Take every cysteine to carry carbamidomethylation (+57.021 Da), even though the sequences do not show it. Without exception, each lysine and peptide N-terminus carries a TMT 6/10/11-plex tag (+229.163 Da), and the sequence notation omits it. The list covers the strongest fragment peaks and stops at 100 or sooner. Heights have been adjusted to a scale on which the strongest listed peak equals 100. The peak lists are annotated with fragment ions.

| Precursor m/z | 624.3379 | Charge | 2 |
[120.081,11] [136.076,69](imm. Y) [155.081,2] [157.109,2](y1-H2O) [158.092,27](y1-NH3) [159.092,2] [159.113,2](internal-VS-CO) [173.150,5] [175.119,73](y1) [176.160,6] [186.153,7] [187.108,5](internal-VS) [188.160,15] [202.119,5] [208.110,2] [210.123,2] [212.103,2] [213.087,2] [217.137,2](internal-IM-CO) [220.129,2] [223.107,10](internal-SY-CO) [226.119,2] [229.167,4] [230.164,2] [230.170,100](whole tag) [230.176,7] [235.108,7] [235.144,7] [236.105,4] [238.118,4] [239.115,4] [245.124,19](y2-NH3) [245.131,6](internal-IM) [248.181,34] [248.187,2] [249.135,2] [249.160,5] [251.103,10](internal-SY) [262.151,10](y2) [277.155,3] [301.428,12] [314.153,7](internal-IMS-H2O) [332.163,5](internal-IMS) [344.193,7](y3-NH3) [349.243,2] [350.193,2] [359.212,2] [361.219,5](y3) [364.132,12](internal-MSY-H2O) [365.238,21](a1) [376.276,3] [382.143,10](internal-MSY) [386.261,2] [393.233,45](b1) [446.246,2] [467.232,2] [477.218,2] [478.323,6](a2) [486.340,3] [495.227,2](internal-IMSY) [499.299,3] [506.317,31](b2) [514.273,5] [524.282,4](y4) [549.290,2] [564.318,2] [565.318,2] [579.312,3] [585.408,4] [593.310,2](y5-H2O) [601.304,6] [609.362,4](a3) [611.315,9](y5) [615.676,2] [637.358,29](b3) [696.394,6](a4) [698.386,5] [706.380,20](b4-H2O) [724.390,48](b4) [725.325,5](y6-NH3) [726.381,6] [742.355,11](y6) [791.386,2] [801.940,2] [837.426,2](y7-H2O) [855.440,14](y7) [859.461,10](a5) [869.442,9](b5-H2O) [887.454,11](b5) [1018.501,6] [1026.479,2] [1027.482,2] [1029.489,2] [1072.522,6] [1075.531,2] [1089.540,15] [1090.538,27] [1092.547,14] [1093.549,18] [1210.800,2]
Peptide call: YIMSYVSR, 99%
PTMs: only the fixed ones; Elemental formula: C54[13C]4H91N12[15N]O15S; Calculated mass: 1246.6583 Da; Intensity explained: 68%; Backbone bonds with an ion: 7 of 7; Protein match: Unconventional myosin-Ie (Myo1e, E9Q634); Protein positions: 124-131

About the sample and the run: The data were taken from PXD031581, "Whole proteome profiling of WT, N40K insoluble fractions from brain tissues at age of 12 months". The biological material was derived from Mus musculus. The sample: run type: fraction series; material: hippocampus; time: 12 months of age; extract: RIPA-insoluble fraction (8 M urea, 2% SDS); tmt mix: wild type and N40K transgenic; fraction: 30. Cleavage enzyme: trypsin. Spectra from Q Exactive HF, fragmentation method HCD.